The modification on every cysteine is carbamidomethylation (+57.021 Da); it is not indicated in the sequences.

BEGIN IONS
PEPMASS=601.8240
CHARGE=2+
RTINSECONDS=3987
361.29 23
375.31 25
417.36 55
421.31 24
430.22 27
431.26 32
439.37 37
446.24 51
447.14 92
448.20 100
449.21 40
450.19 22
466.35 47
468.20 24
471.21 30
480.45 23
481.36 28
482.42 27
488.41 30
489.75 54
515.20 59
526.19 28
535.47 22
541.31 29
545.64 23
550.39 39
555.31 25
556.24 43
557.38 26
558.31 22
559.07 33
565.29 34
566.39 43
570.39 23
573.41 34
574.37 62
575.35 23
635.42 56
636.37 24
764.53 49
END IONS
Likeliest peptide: [Gln->pyro-Glu]-QLLTEFAGAAAK
Estimated confidence: 0.90
Next best: none close
Modified residues: cyclisation to pyroglutamate on the N-terminus
Precursor error: -0.7 ppm
Share of listed intensity explained: 21%
Backbone bonds with an ion: 4 of 11
Taxon: Trypanosoma cruzi
Matched peaks:
417.36  y5+
421.31  b4-H2O+
439.37  b4+
488.41  y6+
550.39  b5-H2O+
635.42  y7+
636.37  y7+ isotope
764.53  y8+

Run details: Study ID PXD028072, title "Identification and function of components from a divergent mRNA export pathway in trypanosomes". Biological source: Trypanosoma cruzi Dm28c. Recorded for this sample: strain: Dm28c; genotype: wild type. Digestion: trypsin. Data were collected on LTQ Orbitrap XL ETD. Fragments were measured at unit resolution, so match them within 0.5 m/z.